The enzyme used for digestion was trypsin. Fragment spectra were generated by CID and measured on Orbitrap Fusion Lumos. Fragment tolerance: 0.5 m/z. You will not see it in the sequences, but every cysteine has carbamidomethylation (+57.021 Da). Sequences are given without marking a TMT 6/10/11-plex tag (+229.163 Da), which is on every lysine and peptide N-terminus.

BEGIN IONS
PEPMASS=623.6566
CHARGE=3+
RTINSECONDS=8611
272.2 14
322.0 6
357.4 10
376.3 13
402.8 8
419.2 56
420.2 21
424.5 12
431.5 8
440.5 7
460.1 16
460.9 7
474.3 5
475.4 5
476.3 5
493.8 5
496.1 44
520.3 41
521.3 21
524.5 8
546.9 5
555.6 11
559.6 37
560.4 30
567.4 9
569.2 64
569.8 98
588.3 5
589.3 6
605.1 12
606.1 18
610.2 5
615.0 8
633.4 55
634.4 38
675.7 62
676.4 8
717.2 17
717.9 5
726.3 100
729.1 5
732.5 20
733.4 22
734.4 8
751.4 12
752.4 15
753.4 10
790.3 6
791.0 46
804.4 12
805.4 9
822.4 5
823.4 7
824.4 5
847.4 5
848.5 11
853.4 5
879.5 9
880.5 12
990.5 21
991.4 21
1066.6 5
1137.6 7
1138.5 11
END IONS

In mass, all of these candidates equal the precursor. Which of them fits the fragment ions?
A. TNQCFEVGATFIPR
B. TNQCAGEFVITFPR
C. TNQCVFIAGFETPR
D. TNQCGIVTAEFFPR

Answer B: TNQCAGEFVITFPR.

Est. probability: 99%
Explained peaks:
272.2,y2
419.2,y3
520.3,y4
633.4,y5
732.5,y6
879.5,y7
440.5,y7++
733.4,b4
804.4,b5
402.8,b5++
990.5,b7
496.1,b7++
1137.6,b8
675.7,b10++
726.3,b11++
524.5,y9-H2O++
569.2,b8++ or y10++
420.2,y3 isotope
734.4,b4 isotope